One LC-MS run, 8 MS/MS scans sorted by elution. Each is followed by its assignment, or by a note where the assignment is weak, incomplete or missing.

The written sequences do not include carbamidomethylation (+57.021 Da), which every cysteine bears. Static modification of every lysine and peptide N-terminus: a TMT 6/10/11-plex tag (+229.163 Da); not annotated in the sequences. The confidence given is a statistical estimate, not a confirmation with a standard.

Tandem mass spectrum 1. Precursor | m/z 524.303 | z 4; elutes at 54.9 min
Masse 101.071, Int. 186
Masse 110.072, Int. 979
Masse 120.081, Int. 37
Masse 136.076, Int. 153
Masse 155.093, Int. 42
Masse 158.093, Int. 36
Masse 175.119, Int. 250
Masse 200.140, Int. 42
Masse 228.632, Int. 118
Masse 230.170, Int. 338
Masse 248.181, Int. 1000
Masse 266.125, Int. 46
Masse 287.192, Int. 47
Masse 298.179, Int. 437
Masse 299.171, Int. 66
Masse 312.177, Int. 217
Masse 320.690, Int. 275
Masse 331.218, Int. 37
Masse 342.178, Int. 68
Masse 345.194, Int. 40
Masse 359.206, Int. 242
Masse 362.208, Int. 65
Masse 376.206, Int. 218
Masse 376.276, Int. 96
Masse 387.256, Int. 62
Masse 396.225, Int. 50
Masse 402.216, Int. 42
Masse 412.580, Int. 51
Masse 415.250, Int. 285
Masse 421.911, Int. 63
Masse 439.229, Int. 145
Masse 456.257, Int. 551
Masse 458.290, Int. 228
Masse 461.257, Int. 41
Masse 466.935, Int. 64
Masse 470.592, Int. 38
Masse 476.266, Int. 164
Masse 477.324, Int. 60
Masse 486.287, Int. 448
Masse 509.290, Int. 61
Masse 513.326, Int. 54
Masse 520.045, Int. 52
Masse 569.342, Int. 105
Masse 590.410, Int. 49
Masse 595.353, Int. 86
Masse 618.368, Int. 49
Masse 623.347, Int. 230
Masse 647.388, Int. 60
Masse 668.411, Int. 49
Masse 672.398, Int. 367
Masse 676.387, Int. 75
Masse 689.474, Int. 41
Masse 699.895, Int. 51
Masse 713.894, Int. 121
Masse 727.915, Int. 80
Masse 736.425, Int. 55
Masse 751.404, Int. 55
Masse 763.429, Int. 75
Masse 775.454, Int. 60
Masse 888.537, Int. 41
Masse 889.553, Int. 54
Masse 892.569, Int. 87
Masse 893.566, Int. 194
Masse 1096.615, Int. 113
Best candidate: ARGQAHQPSVYVLPPSR as its M+2 isotope (prob. 65%); or none of these (prob. 35%)
Ions assigned:
imm(Q)	101.071
imm(H)	110.072
imm(Y)	136.076
y1-NH3	158.093
y1	175.119
y4^2	228.632
whole tag	230.170
y3-NH3	342.178
y3	359.206
int(VYV)	362.208
y4-NH3	439.229
y4	456.257
y9^2	509.290
y5	569.342
y6	668.411
y10-H2O	1096.615

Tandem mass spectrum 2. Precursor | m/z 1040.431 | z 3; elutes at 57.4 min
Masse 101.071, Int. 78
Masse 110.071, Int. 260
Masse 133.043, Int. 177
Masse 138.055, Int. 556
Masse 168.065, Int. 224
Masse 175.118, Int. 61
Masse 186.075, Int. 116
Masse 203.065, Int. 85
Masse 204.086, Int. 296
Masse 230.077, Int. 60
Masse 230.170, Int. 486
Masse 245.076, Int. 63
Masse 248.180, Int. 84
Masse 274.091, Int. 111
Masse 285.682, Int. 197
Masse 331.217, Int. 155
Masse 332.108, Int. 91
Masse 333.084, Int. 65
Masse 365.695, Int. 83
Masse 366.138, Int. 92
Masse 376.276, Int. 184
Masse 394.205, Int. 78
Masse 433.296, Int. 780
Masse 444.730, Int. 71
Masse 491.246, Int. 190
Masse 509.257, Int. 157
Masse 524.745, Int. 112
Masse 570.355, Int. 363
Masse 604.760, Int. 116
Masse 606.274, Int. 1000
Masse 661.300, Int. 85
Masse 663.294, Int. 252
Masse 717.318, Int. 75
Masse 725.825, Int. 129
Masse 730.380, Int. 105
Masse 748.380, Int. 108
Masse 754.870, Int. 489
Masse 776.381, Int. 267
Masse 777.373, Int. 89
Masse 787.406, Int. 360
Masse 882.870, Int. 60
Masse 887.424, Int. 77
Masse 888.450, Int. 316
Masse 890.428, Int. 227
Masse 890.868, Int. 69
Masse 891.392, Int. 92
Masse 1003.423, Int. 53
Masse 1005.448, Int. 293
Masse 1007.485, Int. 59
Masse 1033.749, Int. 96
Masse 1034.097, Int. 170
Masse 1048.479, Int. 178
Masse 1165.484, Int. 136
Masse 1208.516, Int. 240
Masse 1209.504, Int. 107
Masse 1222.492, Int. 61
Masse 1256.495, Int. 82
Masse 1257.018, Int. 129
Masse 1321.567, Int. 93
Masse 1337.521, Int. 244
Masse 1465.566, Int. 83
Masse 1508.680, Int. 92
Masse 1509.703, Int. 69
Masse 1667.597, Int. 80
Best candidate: TCN[+0.9840]GINDCGDQSDELCCTGCHGK as its M+2 isotope (prob. 90%)
Molecular formula: C114[13C]8H195N35[15N]2O48S5
Monoisotopic mass: 3116.2768 Da
Organism: Canis lupus
Ions assigned:
imm(Q)	101.071
imm(H)	110.071
imm(C(cam))	133.043
int(SD)	203.065
int(ND)	230.077
whole tag	230.170
int(DE)	245.076
y3^2	285.682
b1	331.217
int(SDE)	332.108
int(CN[+0.9840]G)	333.084
y4^2	365.695
y1	376.276
y5^2	394.205
y2	433.296
y6^2	444.730
b2	491.246
y7^2	524.745
y3	570.355
y8^2	604.760
b3	606.274
y9^2	661.300
b4	663.294
y10-NH3^2	717.318
y10^2	725.825
y4	730.380
a5	748.380
b5	776.381
y5	787.406
y6	888.450
b6	890.428
y13^2	890.868
b7	1005.448
parent-H2O^3	1033.749
parent-NH3^3	1034.097
y7	1048.479
b8	1165.484
y8	1208.516
b9	1222.492
y20^2	1256.495
b10	1337.521
b11	1465.566

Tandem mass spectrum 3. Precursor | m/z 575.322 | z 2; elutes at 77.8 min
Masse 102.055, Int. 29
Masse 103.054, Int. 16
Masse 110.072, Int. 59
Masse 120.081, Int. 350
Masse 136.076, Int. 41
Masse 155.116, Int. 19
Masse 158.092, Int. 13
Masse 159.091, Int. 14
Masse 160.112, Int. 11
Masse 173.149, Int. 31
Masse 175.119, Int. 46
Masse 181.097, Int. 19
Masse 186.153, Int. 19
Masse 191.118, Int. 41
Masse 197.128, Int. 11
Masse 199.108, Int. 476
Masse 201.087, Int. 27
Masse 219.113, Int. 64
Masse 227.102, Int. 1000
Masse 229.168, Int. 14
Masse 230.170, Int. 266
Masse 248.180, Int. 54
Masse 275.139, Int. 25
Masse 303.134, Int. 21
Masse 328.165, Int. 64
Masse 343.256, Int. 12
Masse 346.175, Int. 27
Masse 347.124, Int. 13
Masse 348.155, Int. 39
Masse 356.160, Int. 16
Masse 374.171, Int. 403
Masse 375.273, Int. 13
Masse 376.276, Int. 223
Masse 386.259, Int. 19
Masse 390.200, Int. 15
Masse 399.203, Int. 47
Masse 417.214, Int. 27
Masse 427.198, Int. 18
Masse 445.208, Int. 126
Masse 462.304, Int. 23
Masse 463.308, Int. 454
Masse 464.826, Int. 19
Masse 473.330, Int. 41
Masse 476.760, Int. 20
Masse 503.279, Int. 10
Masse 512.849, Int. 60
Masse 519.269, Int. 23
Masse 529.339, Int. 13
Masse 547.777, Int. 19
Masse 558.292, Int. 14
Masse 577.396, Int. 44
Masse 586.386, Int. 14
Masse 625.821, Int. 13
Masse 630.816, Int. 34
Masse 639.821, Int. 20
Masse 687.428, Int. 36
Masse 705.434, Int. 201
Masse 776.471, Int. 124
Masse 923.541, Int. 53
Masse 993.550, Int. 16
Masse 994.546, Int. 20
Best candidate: unknown

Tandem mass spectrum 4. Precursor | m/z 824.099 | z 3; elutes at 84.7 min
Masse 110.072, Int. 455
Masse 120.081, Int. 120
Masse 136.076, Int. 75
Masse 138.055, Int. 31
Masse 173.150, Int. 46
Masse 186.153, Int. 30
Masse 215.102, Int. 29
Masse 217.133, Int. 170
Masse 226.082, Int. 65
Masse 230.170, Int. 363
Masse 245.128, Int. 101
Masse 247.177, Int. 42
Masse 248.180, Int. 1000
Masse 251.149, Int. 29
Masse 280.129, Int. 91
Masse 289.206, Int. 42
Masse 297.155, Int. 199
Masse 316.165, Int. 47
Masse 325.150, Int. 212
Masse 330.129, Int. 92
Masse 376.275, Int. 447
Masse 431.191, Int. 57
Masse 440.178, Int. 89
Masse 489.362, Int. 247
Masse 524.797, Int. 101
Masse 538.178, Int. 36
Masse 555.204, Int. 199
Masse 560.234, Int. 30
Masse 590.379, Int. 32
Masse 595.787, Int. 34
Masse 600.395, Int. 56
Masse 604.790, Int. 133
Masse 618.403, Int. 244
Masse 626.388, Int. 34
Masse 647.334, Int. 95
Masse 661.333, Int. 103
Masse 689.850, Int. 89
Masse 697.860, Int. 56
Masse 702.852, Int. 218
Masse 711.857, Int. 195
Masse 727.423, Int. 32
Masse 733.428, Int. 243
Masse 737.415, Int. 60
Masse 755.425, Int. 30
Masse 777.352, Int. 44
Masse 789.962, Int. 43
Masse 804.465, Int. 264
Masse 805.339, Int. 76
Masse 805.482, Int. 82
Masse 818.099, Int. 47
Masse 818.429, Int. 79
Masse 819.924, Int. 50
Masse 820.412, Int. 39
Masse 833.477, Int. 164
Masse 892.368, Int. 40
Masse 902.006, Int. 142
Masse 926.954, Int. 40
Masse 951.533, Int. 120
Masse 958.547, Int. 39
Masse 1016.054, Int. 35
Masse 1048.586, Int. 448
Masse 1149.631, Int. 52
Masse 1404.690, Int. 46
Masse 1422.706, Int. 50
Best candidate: QN[-17.0265]VDDLHSSLTPFADELK (prob. 35%); or Q[-17.0265]NVDDLHSSLTPFADELK (prob. 35%); or none of these (prob. 30%)
Localization is not certain.
Ions assigned (first sequence):
imm(H)	110.072
imm(F)	120.081
int(VD)	215.102
int(PF-CO)	217.133
whole tag	230.170
int(PF)	245.128
int(LH)	251.149
int(PFA)	316.165
int(VDD)	330.129
y1	376.275
int(PFAD)	431.191
y2	489.362
y7^2	524.797
int(PFADE)	560.234
b9-H2O^2	595.787
y3-H2O	600.395
b9^2	604.790
y3	618.403
b10^2	661.333
b11-H2O^2	702.852
b11^2	711.857
y4	733.428
y5	804.465
parent-H2O^3	818.099
parent-NH3^3	818.429
b15^2	926.954
y6	951.533
y7	1048.586
y8	1149.631
b11-H2O	1404.690
b11	1422.706

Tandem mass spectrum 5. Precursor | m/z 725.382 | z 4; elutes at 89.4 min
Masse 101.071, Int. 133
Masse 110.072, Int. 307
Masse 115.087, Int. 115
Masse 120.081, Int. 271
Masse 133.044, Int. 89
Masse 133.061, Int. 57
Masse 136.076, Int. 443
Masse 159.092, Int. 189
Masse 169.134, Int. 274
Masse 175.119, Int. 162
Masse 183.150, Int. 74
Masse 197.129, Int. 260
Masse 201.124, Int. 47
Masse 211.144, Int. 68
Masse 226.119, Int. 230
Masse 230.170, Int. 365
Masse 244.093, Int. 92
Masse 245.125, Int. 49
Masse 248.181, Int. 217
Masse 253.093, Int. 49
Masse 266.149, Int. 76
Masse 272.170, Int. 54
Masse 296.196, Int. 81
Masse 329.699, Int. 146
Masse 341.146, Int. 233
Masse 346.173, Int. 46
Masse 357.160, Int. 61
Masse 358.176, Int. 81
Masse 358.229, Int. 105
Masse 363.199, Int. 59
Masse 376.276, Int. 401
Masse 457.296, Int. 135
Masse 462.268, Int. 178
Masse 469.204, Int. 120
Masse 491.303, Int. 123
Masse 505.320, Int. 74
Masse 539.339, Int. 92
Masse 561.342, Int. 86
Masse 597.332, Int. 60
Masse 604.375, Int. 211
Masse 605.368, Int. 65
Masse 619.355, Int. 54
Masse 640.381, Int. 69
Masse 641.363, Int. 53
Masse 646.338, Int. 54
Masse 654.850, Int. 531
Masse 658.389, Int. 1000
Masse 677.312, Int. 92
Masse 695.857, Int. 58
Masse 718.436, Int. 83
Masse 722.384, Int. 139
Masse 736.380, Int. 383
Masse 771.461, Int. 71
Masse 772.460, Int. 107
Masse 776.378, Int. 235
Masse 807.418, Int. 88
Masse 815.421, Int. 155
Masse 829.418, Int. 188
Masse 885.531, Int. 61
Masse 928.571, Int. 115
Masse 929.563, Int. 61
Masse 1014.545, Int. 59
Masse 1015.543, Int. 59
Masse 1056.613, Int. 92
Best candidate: QVFPALGNHDYWPQDQLPVVTSR as its M+2 isotope (prob. 98%)
Molecular formula: C130[13C]4H199N34[15N]O37
Monoisotopic mass: 2895.4871 Da
Organism: Canis lupus
Ions assigned:
imm(Q)	101.071
imm(H)	110.072
imm(F)	120.081
imm(Y)	136.076
imm(W)	159.092
int(PV-CO)	169.134
y1	175.119
int(LP-CO)	183.150
int(PV)	197.129
int(VT)	201.124
int(LP)	211.144
int(PQ)	226.119
whole tag	230.170
int(QD)	244.093
y2-NH3	245.125
int(HD)	253.093
y5-H2O^2	272.170
int(PVV)	296.196
y6^2	329.699
int(PQD)	341.146
y3-NH3	346.173
b1	358.229
y3	363.199
b2	457.296
y4	462.268
int(PQDQ)	469.204
y5	561.342
b9^2	597.332
b3	604.375
y6-H2O	640.381
y6-NH3	641.363
b10-NH3^2	646.338
b10^2	654.850
y6	658.389
b11^2	736.380
y7	771.461
b5	772.460
b12^2	829.418
b6	885.531
y9	1014.545
y9+i	1015.543
b8	1056.613

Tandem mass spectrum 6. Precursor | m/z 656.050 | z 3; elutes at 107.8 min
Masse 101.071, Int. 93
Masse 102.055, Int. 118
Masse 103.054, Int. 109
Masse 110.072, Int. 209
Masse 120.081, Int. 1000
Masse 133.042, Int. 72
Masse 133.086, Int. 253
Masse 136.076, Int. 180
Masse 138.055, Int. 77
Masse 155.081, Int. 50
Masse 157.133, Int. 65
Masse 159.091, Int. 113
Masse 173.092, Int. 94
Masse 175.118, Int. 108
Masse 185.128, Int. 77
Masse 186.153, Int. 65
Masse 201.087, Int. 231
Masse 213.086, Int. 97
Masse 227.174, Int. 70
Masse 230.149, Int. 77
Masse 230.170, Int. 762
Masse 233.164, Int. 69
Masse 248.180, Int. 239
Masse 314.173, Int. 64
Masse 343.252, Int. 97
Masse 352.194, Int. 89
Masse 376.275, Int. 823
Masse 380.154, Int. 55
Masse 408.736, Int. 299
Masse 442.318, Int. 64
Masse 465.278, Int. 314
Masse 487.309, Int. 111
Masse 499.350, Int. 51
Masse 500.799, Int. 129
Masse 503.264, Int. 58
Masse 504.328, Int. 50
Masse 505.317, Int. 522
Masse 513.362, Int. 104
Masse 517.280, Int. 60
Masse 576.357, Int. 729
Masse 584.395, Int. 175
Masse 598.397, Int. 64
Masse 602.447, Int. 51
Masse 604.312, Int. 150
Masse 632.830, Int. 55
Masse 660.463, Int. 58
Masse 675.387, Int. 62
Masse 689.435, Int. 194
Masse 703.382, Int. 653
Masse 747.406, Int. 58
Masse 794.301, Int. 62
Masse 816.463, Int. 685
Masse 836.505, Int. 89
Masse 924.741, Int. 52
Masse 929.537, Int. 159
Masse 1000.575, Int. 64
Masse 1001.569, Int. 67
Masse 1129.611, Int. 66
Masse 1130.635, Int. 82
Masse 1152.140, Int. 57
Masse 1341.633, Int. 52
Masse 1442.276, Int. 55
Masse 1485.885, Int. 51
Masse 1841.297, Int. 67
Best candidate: DTGTVLLAEFLAEK as its M+1 isotope (prob. 99%)
Molecular formula: C84[13C]8H151N17[15N]2O27
Monoisotopic mass: 1964.1236 Da
Organism: Canis lupus
Ions assigned:
imm(E)	102.055
imm(F)	120.081
int(LA-CO)	157.133
int(AE-CO)	173.092
int(LA)	185.128
int(AE)	201.087
int(LL)	227.174
whole tag	230.170
int(LAE)	314.173
y1	376.275
y2-H2O	487.309
b3	503.264
y2	505.317
y3	576.357
b4	604.312
a5	675.387
y4	689.435
b5	703.382
b6	816.463
y5	836.505
b7	929.537
b8	1000.575

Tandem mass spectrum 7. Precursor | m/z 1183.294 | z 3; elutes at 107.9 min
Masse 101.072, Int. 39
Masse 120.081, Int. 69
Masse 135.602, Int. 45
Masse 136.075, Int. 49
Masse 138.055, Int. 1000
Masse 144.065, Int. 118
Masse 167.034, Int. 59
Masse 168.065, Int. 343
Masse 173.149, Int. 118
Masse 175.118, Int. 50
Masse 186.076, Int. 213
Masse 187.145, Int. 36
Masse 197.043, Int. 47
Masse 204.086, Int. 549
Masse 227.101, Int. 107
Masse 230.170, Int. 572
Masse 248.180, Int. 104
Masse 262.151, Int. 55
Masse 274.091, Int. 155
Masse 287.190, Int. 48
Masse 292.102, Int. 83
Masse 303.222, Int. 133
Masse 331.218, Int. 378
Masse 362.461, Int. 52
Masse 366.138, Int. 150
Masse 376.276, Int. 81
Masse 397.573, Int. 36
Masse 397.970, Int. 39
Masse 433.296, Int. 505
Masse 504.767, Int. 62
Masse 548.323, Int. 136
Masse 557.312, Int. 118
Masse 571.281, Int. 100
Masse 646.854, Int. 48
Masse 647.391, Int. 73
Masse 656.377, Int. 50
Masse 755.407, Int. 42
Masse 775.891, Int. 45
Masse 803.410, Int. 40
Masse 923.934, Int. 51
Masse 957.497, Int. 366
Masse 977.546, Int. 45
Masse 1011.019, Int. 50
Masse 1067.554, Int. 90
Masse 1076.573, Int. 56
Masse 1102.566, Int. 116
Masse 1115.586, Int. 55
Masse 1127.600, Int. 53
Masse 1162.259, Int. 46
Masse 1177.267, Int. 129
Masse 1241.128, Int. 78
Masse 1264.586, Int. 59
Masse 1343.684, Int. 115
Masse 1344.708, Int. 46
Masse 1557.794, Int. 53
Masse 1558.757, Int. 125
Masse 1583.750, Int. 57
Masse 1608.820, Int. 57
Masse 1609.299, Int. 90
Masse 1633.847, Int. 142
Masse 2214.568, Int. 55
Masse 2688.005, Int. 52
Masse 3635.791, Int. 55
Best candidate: TPEVTCVVLDLGREDPEVQISWFVDGK as its M+1 isotope (prob. 90%)
Molecular formula: C153[13C]8H254N36[15N]2O49S
Monoisotopic mass: 3545.8482 Da
Ions assigned:
imm(Q)	101.072
imm(F)	120.081
whole tag	230.170
a1	303.222
b1	331.218
y1	376.276
y2	433.296
y3	548.323
b3	557.312
y4	647.391
b4	656.377
b15^2	957.497
y7	1067.554
y17^2	1102.566
b8	1115.586
parent-NH3^3	1177.267
b10	1343.684
b25^2	1557.794
y26^2	1608.820
y12	1633.847

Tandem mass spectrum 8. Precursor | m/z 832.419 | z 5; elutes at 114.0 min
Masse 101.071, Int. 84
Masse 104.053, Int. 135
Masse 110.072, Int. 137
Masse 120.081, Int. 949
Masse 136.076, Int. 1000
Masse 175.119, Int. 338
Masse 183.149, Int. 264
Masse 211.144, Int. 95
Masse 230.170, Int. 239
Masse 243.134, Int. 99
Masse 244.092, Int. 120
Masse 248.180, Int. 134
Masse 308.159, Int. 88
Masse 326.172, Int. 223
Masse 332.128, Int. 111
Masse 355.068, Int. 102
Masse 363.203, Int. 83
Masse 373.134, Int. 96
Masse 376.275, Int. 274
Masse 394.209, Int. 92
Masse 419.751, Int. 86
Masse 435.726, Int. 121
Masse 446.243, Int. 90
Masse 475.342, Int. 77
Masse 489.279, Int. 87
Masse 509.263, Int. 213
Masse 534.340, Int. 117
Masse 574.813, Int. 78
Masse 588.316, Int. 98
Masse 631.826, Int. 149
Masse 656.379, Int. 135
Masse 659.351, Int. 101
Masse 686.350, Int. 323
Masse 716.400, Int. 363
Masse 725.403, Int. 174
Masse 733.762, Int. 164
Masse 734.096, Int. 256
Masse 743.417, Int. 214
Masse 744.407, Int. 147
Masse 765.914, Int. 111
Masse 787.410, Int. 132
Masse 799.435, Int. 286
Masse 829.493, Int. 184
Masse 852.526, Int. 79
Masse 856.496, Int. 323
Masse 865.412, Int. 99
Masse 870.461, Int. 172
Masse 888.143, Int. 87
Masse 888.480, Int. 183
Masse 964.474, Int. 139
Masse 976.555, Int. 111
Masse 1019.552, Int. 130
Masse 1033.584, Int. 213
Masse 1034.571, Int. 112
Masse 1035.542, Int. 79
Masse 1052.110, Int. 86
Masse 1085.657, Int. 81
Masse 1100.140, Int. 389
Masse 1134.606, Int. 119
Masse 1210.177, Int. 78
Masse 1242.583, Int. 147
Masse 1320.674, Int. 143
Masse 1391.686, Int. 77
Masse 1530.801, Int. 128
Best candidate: ESPLSLYNEELVSMNVQGDYEPIDATGFININSLR as its M+1 isotope (prob. 85%); or none of these (prob. 15%)
Molecular formula: C180[13C]4H287N44[15N]O62S
Monoisotopic mass: 4156.0513 Da
Organism: Canis lupus
Ions assigned:
imm(Q)	101.071
imm(M)	104.053
imm(F)	120.081
imm(Y)	136.076
y1	175.119
int(PL-CO)	183.149
int(PL)	211.144
whole tag	230.170
int(EL)	243.134
int(NE)	244.092
int(PID)	326.172
int(NEE)	373.134
b2	446.243
y4	489.279
b4	656.379
y6	716.400
b5-H2O	725.403
b5	743.417
y14^2	765.914
y7	829.493
b6	856.496
y8	976.555
b7	1019.552
y9	1033.584
y10	1134.606
y12	1320.674
b10	1391.686
y14	1530.801

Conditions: Origin (species): Canis lupus familiaris. Recorded for this sample: material: cerebrospinal fluid; multiplexed groups: intervertebral disc herniation and healthy control, with pooled internal standard. Protease used: trypsin. MS/MS acquired on Q Exactive Plus.